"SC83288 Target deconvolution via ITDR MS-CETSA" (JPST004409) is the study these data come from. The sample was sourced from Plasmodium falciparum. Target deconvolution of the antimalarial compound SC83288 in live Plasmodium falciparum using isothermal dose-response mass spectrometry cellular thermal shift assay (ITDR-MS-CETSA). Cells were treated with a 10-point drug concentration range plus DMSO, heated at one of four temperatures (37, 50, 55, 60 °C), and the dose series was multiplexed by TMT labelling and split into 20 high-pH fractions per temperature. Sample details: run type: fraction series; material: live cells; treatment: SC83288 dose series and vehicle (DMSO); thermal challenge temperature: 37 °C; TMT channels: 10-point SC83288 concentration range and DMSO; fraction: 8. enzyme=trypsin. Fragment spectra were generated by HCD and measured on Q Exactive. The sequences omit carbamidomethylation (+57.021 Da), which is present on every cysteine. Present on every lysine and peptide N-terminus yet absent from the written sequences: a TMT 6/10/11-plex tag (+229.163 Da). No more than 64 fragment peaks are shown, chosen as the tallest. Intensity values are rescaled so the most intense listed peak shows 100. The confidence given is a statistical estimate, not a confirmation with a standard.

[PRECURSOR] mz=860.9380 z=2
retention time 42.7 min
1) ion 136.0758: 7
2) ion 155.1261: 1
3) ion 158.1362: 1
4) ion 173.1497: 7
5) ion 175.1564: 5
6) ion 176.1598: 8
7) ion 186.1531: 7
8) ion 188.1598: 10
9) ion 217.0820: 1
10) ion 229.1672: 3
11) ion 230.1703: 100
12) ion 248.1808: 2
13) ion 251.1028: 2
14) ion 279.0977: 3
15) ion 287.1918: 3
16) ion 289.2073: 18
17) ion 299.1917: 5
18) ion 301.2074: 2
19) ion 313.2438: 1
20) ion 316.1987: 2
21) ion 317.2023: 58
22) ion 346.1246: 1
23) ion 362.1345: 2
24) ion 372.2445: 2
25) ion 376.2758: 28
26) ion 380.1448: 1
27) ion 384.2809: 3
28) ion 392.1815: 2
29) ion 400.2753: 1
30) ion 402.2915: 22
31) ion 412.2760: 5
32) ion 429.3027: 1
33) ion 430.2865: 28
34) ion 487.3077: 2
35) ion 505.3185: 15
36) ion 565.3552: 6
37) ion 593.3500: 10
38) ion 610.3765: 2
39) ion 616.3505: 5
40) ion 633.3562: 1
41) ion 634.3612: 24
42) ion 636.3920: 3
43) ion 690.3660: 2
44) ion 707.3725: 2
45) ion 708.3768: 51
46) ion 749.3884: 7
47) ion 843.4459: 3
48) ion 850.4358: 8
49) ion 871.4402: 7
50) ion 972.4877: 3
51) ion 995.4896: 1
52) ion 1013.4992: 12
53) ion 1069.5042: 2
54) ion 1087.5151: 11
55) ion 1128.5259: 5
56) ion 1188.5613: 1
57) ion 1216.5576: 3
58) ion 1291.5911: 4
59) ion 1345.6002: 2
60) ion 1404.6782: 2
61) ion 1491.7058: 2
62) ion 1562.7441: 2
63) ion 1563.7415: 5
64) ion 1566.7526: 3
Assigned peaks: 136.08 is Y immonium, 217.08 is int TD, 230.17 is cleaved tag, 251.10 is int YD-CO, 279.10 is int YD, 289.21 is a1, 317.20 is b1, 346.12 is int TDE, 362.13 is int DYT-H2O, 376.28 is y1, 380.14 is int DYT, 392.18 is int IYD, 402.29 is a2, 412.28 is b2-H2O, 430.29 is b2, 487.31 is y2-H2O, 505.32 is y2, 565.36 is a3, 593.35 is b3, 616.35 is y3-H2O, 634.36 is y3, 690.37 is b4-H2O, 708.38 is b4, 749.39 is y4, 843.45 is a5, 850.44 is y5, 871.44 is b5, 972.49 is b6, 995.49 is y6-H2O, 1013.50 is y6, 1069.50 is b7-H2O, 1087.52 is b7, 1128.53 is y7, 1188.56 is a8, 1216.56 is b8, 1291.59 is y8, 1345.60 is b9, 1404.68 is y9
Likeliest peptide: SIYDYTDEEK (0.99)
Modified residues: only the fixed ones; Mass error: +0.3 ppm; Share of listed intensity explained: 85%; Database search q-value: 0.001; Neutral mass: 1719.861 Da; Order not shown by the fragments: none